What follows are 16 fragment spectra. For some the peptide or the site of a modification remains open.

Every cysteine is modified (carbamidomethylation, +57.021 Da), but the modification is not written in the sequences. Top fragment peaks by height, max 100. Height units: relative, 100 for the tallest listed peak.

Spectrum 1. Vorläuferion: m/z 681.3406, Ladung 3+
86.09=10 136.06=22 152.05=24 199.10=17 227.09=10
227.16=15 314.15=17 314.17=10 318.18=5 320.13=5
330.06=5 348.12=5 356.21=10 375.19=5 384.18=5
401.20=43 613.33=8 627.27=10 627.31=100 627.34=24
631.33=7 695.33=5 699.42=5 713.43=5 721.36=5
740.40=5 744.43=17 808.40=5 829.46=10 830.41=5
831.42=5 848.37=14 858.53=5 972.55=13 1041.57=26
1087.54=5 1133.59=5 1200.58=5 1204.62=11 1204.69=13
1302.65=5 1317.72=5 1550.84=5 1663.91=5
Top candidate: ILELAGFLDS[Phospho]YIPEPER
Conf.: 75%
Other candidates: ILELAGFLDSY[Phospho]IPEPER 15%
The fragments leave the site open.
Annotated peaks, assuming the first: {"627.31": "y5", "740.40": "y6", "356.21": "b3", "744.43": "b7", "972.55": "b9", "384.18": "y3-NH3", "1200.58": "y10-H3PO4", "1041.57": "b10-H3PO4", "1204.62": "b11-H3PO4", "1317.72": "b12-H3PO4"}

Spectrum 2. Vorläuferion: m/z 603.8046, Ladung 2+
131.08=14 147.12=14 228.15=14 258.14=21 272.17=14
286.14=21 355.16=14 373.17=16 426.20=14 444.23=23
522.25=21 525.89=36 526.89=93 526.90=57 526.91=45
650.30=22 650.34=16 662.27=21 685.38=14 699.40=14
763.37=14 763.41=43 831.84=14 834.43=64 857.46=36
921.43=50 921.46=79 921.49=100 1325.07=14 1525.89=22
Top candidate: DGISALQM[Oxidation]DIK
Conf.: 90%
Other candidates: -
Molecular formula: C50H87N13O19S; Mass error: -1.3 ppm; Share of listed intensity explained: 39%; Order not fixed by the main ion series: D1-I3, M8-K11
Annotated peaks: {"522.25": "y4", "650.30": "y5", "763.41": "y6", "834.43": "y7", "921.46": "y8", "286.14": "b3", "373.17": "b4", "699.40": "y6-CH4SO", "857.46": "y8-CH4SO", "355.16": "b4-H2O", "426.20": "b5-H2O", "258.14": "a3"}

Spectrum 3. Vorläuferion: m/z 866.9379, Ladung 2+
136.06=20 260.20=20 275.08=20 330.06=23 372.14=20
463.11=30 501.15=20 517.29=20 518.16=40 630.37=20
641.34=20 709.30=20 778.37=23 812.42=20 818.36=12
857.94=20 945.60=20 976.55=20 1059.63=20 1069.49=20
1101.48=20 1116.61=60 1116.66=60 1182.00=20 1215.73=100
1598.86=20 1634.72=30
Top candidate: CNNEVGNTLTLEQLK
Conf.: 90%
Other candidates: -
Molecular formula: C71H121N21O27S; Mass error: +8.7 ppm; Share of listed intensity explained: 27%; Order not fixed by the main ion series: C1-N2, N3-E4, G6-T10, E12-Q13, L14-K15
Annotated peaks: {"260.20": "y2", "517.29": "y4", "630.37": "y5", "1116.61": "y10", "275.08": "b2", "518.16": "b4", "501.15": "b4-NH3"}

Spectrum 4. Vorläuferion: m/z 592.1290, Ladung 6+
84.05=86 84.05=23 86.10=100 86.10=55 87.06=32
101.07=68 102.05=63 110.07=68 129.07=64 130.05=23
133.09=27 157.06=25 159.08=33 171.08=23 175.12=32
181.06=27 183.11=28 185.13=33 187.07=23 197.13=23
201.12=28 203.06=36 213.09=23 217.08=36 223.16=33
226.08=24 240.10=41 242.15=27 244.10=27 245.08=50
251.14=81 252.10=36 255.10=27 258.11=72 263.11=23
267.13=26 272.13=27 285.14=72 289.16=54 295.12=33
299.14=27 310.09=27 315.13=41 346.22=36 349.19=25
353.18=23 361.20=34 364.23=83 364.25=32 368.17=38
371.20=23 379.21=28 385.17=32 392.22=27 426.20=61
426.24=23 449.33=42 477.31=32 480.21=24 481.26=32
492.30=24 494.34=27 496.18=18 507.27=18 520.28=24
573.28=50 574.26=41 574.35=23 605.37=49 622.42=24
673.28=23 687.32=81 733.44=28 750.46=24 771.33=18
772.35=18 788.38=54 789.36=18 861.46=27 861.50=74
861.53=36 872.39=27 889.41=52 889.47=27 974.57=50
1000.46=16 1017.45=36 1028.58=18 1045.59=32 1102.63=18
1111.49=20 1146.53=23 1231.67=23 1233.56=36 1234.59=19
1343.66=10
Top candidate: ILHIQQQLAGEQVALSDEVNQSEQTTNFHNR
Conf.: 90%
Other candidates: -
Molecular formula: C150H239N47O53; Mass error: -4.2 ppm; Share of listed intensity explained: 37%; Order not fixed by the main ion series: I1-H3, Q12-Q21, E23-Q24, F28-H29
Annotated peaks: {"175.12": "y1", "289.16": "y2", "573.28": "y4", "687.32": "y5", "788.38": "y6", "889.41": "y7", "1146.53": "y9", "1233.56": "y10", "364.23": "b3", "477.31": "b4", "605.37": "b5", "733.44": "b6", "861.50": "b7", "974.57": "b8", "1045.59": "b9", "1102.63": "b10", "1231.67": "b11", "272.13": "y2-NH3", "872.39": "y7-NH3", "1000.46": "y8-NH3", "346.22": "b3-H2O", "1028.58": "b9-NH3", "242.15": "int. LAG", "315.13": "int. GEQ", "507.27": "int. HIQQ", "86.10": "Imm-L/I", "101.07": "Imm-Q", "102.05": "Imm-E", "110.07": "Imm-H"}

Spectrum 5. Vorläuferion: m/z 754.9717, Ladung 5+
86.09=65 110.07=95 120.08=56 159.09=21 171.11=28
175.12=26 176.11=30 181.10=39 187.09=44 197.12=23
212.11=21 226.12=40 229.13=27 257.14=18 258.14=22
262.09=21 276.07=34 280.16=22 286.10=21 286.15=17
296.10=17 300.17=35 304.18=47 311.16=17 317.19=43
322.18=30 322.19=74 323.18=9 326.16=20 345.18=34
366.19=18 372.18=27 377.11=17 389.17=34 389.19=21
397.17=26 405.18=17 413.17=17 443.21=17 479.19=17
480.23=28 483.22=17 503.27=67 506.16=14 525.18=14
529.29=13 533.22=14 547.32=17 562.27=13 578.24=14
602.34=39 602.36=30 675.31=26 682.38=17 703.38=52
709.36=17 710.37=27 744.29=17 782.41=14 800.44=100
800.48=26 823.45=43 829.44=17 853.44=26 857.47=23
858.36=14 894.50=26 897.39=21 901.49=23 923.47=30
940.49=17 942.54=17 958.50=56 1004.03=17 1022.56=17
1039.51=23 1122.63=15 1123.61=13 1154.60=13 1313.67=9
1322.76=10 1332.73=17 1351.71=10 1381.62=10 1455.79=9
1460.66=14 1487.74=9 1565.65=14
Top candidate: AIHPQYLAQQISHFAADDAIFTCDVGTPTVWAAR
Conf.: 90%
Other candidates: -
Molecular formula: C170H252N46O50S; Mass error: -2.4 ppm; Share of listed intensity explained: 49%; Order not fixed by the main ion series: A1-H3, P4-Y6, Q10-A15, A16-A19, I20-D24
Annotated peaks: {"175.12": "y1", "317.19": "y3", "503.27": "y4", "602.34": "y5", "703.38": "y6", "800.44": "y7", "901.49": "y8", "958.50": "y9", "529.29": "y10++", "322.19": "b3", "710.37": "b6", "823.45": "b7", "894.50": "b8", "1022.56": "b9", "853.44": "b15++", "1039.51": "b19++", "229.13": "y2-NH3", "300.17": "y3-NH3", "940.49": "y9-H2O", "1154.60": "y11-H2O", "304.18": "b3-H2O", "1332.73": "b12-H2O", "226.12": "int. PQ", "286.15": "int. VW", "377.11": "int. TCD", "405.18": "int. FAAD", "86.09": "Imm-L/I", "110.07": "Imm-H", "120.08": "Imm-F", "159.09": "Imm-W"}

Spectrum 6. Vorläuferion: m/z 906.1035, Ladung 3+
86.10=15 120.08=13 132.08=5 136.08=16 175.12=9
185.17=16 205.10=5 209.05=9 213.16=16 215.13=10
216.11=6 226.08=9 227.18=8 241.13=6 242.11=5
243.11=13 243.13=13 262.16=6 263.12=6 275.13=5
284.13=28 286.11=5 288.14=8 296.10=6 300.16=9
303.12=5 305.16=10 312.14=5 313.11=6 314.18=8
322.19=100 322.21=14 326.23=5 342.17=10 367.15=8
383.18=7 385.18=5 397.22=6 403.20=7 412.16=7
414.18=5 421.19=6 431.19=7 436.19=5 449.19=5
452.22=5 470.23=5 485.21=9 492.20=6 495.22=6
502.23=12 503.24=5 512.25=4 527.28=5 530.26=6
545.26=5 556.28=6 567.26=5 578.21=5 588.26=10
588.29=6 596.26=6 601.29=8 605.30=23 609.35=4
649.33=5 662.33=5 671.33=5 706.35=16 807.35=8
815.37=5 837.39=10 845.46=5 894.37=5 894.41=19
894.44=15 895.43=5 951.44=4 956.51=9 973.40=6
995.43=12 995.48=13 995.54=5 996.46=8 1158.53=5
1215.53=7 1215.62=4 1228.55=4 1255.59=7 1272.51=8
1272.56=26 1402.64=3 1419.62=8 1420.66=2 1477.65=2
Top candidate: VLIEATSNQVNQFGGYTGMTPADFR
Conf.: 99%
Other candidates: -
Molecular formula: C119H182N32O39S; Mass error: -2.8 ppm; Share of listed intensity explained: 38%; Order not fixed by the main ion series: V1-L2, I3-Q9, V10-Q12, P21-D23, F24-R25
Annotated peaks: {"322.19": "y2", "605.30": "y5", "706.35": "y6", "837.39": "y7", "894.41": "y8", "995.48": "y9", "1158.53": "y10", "1215.53": "y11", "1272.56": "y12", "1419.62": "y13", "213.16": "b2", "956.51": "b9", "305.16": "y2-NH3", "609.35": "b6-H2O", "185.17": "a2", "342.17": "int. NQV", "431.19": "int. TSNQ", "120.08": "Imm-F", "136.08": "Imm-Y"}

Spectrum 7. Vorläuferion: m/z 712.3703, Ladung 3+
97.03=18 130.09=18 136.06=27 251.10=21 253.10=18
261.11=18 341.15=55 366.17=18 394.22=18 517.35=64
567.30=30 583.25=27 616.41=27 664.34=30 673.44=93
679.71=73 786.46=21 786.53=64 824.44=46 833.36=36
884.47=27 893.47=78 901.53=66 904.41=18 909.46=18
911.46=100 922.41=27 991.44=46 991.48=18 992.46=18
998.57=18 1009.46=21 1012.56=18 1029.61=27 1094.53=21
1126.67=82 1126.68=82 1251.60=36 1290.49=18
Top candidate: RNNLS[Phospho]VSASPQDIGVLTRK
Conf.: 98%
Other candidates: -
Molecular formula: C86H152N29O32P; Mass error: -0.2 ppm; Share of listed intensity explained: 65%; Order not fixed by the main ion series: R1-A8, L16-K19
Annotated peaks: {"517.35": "y4", "616.41": "y5", "673.44": "y6", "786.53": "y7", "901.53": "y8", "1029.61": "y9", "1126.67": "y10", "922.41": "b8", "1009.46": "b9", "130.09": "y1-NH3", "1012.56": "y9-NH3", "567.30": "b5-H3PO4", "833.36": "b7-H2O", "824.44": "b8-H3PO4", "904.41": "b8-H2O", "911.46": "b9-H3PO4", "991.44": "b9-H2O", "1251.60": "b12-H3PO4", "679.71": "precursor-H3PO4+++", "341.15": "int. PQD"}

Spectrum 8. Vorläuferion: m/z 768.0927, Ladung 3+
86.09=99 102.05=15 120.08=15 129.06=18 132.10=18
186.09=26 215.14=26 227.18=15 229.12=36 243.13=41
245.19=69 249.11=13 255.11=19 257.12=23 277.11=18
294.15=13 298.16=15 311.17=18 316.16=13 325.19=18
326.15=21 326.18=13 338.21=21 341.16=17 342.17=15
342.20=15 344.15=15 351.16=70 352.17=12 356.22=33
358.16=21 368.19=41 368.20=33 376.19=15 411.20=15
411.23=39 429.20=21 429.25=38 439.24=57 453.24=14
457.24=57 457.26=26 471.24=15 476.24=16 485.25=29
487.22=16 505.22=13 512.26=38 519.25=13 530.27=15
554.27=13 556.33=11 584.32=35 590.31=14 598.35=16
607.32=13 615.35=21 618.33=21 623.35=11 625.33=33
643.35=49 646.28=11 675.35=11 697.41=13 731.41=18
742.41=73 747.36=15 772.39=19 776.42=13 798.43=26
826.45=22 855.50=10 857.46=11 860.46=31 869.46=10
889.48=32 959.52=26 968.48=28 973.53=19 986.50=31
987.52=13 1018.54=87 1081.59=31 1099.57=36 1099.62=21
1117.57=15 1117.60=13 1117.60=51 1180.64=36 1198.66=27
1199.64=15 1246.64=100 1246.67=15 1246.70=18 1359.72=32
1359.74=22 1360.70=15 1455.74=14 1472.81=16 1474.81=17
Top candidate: GAGASIPPFSTLVFEVELLEIL
Conf.: 90%
Other candidates: -
Molecular formula: C109H172N22O32; Mass error: +2.4 ppm; Share of listed intensity explained: 29%; Order not fixed by the main ion series: G1-G3, P7-F9, S10-T11, F14-E20
Annotated peaks: {"132.10": "y1", "245.19": "y2", "186.09": "b3", "257.12": "b4", "344.15": "b5", "457.24": "b6", "798.43": "b9", "986.50": "b11", "1099.57": "b12", "1198.66": "b13", "227.18": "y2-H2O", "356.22": "y3-H2O", "326.15": "b5-H2O", "439.24": "b6-H2O", "968.48": "b11-H2O", "1180.64": "b13-H2O", "316.16": "a5", "342.20": "int. VEL", "358.16": "int. EVE", "376.19": "int. VFE", "643.35": "int. PPFSTL", "86.09": "Imm-L/I", "120.08": "Imm-F"}

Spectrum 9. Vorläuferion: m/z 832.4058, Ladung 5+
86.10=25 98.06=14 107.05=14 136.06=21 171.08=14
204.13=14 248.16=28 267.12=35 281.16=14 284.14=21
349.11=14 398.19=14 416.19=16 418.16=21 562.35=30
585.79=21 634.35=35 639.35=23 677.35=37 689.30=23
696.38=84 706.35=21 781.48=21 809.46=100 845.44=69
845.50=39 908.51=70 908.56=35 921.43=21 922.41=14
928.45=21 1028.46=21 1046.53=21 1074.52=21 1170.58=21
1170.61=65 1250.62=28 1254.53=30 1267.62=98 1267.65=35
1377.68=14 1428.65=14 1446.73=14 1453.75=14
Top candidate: T[Phospho]VLEALPAASHPM[Oxidation]DVM[Oxidation]RTGVSALGCTLPEKEGHTVSGAR
Conf.: 25%
Other candidates: LTGYDAVCMQPNSGAQGEYAGLLAIRHYHESRNEGHR 15%; TVLEALPAAS[Phospho]HPM[Oxidation]DVM[Oxidation]RTGVSALGCTLPEKEGHTVSGAR 10%; TVLEALPAASHPM[Oxidation]DVM[Oxidation]RTGVS[Phospho]ALGCTLPEKEGHTVSGAR 10%
Annotated peaks, assuming the first: {"1267.65": "y12", "1170.58": "b11", "585.79": "b11++", "1267.62": "b12", "1250.62": "y12-NH3", "928.45": "b9-H2O", "86.10": "Imm-L/I"}

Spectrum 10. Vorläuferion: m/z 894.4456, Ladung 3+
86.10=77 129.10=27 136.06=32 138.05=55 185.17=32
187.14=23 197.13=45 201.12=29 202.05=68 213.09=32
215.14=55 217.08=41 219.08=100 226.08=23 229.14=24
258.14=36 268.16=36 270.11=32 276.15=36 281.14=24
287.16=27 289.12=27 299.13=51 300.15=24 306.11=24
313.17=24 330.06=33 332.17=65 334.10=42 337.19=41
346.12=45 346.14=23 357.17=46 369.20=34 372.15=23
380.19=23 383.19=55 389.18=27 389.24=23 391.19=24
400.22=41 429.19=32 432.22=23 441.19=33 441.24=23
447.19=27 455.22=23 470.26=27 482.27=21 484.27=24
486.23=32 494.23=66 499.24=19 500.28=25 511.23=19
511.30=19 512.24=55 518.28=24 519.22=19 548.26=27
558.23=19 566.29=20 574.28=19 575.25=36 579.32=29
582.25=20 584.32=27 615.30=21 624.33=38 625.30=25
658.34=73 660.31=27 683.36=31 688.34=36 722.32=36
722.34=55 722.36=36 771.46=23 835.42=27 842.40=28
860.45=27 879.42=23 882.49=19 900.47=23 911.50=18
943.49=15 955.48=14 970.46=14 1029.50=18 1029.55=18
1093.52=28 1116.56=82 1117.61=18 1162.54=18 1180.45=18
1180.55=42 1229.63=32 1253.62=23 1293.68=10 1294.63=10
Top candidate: AM[Oxidation]LQDIATLTGGTVISEEIGM[Oxidation]ELEK
Conf.: 90%
Other candidates: -
Molecular formula: C113H193N27O43S2; Mass error: -1.4 ppm; Share of listed intensity explained: 29%; Order not fixed by the main ion series: A1-M2, Q4-D5, A7-I15, G20-M21, L23-K25
Annotated peaks: {"389.24": "y3", "518.28": "y4", "722.34": "y6", "835.42": "y7", "1093.52": "y9", "1180.55": "y10", "219.08": "b2", "332.17": "b3", "575.25": "b5", "688.34": "b6", "129.10": "y1-H2O", "258.14": "y2-H2O", "500.28": "y4-H2O", "658.34": "y6-CH4SO", "900.47": "y8-CH4SO", "1162.54": "y10-H2O", "1229.63": "y11-CH4SO", "268.16": "b3-CH4SO", "558.23": "b5-NH3", "842.40": "b8-H2O", "955.48": "b9-H2O", "300.15": "int. DIA", "334.10": "int. GM[Oxidation]E", "389.18": "int. M[Oxidation]LQ", "86.10": "Imm-L/I"}

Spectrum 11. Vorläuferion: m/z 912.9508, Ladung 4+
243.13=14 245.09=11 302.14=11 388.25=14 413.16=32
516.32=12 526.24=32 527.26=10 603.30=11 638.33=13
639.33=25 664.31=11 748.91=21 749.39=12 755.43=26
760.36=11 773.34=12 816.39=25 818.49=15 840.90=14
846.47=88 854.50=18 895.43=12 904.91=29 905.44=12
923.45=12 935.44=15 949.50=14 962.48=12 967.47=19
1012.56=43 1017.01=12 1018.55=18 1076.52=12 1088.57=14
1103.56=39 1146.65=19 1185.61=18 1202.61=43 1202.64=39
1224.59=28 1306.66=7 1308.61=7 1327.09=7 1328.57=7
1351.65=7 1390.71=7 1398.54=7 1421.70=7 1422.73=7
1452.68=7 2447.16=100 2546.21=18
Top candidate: KLAEVTGFPCVPAEDLIEATSDCGAYVMVHGALK
Conf.: 90%
Other candidates: -
Molecular formula: C160H254N40O51S3; Mass error: +1.8 ppm; Share of listed intensity explained: 50%; Order not fixed by the main ion series: K1-F8, P9-C10, P12-A13, E14-I17, E18-G24, A25-Y26, M28-H30, G31-K34
Annotated peaks: {"388.25": "y4", "755.43": "y7", "854.50": "y8", "1088.57": "y10", "904.91": "y17++", "760.36": "y21+++", "2447.16": "y23", "816.39": "y23+++", "2546.21": "y24", "846.47": "b8", "1103.56": "b10", "1202.61": "b11", "1185.61": "b11-NH3", "243.13": "int. IE", "413.16": "int. PAED", "639.33": "int. PAEDLI"}

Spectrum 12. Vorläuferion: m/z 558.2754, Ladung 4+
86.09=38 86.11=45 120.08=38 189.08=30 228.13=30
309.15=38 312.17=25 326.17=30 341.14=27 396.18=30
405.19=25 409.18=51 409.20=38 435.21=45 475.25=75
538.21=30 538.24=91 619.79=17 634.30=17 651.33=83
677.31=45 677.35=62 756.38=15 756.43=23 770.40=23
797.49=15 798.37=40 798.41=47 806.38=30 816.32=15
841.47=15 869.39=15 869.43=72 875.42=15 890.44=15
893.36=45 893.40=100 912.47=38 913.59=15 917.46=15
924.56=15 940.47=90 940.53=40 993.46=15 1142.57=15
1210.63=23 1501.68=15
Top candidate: RHDEIFAAINAVSESDAQTR
Conf.: 90%
Other candidates: -
Molecular formula: C93H148N30O34; Mass error: -2.2 ppm; Share of listed intensity explained: 41%; Order not fixed by the main ion series: R1-E4, I5-A7, I9-V12, S15-D16, A17-R20
Annotated peaks: {"475.25": "y4", "677.31": "y6", "806.38": "y7", "893.40": "y8", "538.24": "b4", "869.43": "b7", "435.21": "b7++", "940.47": "b8", "634.30": "b5-NH3", "912.47": "a8", "86.09": "Imm-L/I", "120.08": "Imm-F"}

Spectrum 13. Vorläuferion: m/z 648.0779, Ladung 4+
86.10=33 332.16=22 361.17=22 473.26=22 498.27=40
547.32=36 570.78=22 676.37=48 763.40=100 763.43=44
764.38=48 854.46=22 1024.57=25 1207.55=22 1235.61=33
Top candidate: IQQQQDIDNGTLPDFISETASIR
Conf.: 60%
Other candidates: -
Annotated peaks: {"547.32": "y5", "676.37": "y6", "763.40": "y7", "1235.61": "y11", "498.27": "b4", "86.10": "Imm-L/I"}

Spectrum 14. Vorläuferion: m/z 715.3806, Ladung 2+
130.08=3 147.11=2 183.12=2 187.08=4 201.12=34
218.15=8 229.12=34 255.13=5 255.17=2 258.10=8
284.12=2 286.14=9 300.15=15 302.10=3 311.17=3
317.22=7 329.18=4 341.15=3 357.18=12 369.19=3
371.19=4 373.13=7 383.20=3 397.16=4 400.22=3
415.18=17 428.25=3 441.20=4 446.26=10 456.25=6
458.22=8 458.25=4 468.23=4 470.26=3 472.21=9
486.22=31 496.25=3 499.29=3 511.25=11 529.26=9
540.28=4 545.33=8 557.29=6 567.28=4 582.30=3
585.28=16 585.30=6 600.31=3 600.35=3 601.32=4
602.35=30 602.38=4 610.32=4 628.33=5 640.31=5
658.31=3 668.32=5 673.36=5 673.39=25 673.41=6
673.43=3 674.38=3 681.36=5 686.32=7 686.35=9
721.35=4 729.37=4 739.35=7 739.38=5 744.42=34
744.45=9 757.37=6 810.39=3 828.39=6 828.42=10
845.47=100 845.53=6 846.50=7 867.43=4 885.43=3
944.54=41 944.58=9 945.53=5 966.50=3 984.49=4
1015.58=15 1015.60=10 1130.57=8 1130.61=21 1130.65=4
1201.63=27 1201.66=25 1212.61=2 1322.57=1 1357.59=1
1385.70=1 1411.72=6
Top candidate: DIADAVTAAGVEVAK
Conf.: 99%
Other candidates: -
Molecular formula: C61H104N16O23; Mass error: +0.4 ppm; Share of listed intensity explained: 66%; Order not fixed by the main ion series: D1-I2
Annotated peaks: {"147.11": "y1", "218.15": "y2", "317.22": "y3", "446.26": "y4", "545.33": "y5", "602.35": "y6", "673.39": "y7", "744.42": "y8", "845.47": "y9", "944.54": "y10", "1015.58": "y11", "1130.61": "y12", "1201.63": "y13", "601.32": "y13++", "229.12": "b2", "300.15": "b3", "415.18": "b4", "486.22": "b5", "585.28": "b6", "686.35": "b7", "757.37": "b8", "885.43": "b10", "984.49": "b11", "1212.61": "b13", "428.25": "y4-H2O", "499.29": "y11-H2O++", "557.29": "y12-NH3++", "397.16": "b4-H2O", "567.28": "b6-H2O", "668.32": "b7-H2O", "739.35": "b8-H2O", "810.39": "b9-H2O", "867.43": "b10-H2O", "966.50": "b11-H2O", "201.12": "a2", "286.14": "int. DAV", "357.18": "int. ADAV", "371.19": "int. IADA"}

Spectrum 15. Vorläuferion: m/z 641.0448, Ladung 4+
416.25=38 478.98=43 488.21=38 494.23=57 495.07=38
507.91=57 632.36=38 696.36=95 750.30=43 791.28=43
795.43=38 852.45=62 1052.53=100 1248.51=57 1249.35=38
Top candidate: NSQTGNWQAYDMIAEGVSM[Oxidation]ITTK
Conf.: 60%
Other candidates: -
Annotated peaks: {"696.36": "y6", "795.43": "y7", "852.45": "y8", "1052.53": "y10", "488.21": "b5", "1248.51": "b11-NH3"}

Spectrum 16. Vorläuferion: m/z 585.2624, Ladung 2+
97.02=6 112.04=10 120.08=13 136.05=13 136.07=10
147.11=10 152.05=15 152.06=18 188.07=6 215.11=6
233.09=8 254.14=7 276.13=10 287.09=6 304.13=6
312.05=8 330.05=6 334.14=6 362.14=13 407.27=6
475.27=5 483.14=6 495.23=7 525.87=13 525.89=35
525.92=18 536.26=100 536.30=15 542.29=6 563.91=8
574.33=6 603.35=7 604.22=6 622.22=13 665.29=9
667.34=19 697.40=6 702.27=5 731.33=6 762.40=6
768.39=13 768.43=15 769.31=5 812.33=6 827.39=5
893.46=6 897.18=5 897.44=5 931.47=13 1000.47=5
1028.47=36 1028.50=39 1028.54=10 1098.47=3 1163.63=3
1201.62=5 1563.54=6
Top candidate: AS[Phospho]YTMEFLK
Conf.: 95%
Other candidates: -
Molecular formula: C50H77N10O18PS; Mass error: +19.4 ppm; Share of listed intensity explained: 26%; Order not fixed by the main ion series: M5-E6, F7-K9
Annotated peaks: {"407.27": "y3", "667.34": "y5", "768.39": "y6", "931.47": "y7", "1098.47": "y8", "1000.47": "y8-H3PO4", "304.13": "b3-H3PO4", "812.33": "b7-H3PO4", "536.26": "precursor-H3PO4++"}

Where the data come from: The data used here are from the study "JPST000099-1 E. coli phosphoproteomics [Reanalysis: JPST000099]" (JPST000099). The sample originates from Escherichia coli. The digestion used trypsin. Spectra from TripleTOF 5600.